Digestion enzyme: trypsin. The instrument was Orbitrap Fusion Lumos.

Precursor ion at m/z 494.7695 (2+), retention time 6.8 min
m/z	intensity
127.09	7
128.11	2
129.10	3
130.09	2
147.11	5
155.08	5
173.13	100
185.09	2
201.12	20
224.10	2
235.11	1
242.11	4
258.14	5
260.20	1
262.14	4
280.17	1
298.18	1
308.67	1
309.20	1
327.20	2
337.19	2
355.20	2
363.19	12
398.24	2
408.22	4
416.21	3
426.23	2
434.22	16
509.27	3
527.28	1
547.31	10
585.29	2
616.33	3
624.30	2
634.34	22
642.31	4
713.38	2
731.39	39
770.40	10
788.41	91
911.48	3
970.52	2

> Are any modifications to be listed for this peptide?
No, none.

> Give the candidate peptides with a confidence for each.
SLGPSLATDK
Certainty: 0.99

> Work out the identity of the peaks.
127.09: int. GP-28, 129.10: y(1)-18, 130.09: y(1)-17, 147.11: y(1), 155.08: int. GP, 173.13: a(2), 185.09: int. PS, 201.12: b(2), 224.10: int. GPS-18, 242.11: int. GPS, 258.14: b(3), 262.14: y(2), 280.17: int. PSL-18, 298.18: int. PSL, 308.67: y(6)-18^2, 327.20: a(4), 337.19: b(4)-18, 355.20: b(4), 363.19: y(3), 416.21: y(4)-18, 434.22: y(4), 547.31: y(5), 585.29: int. PSLATD, 616.33: y(6)-18, 634.34: y(6), 713.38: y(7)-18, 731.39: y(7), 770.40: y(8)-18, 788.41: y(8)

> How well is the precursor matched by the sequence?
Taking 494.7691 as the calculated m/z, the error equals +0.8 ppm.

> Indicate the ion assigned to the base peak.
m/z 173.13 represents a(2), namely the first 2 residues (SL), charge 1+, minus CO.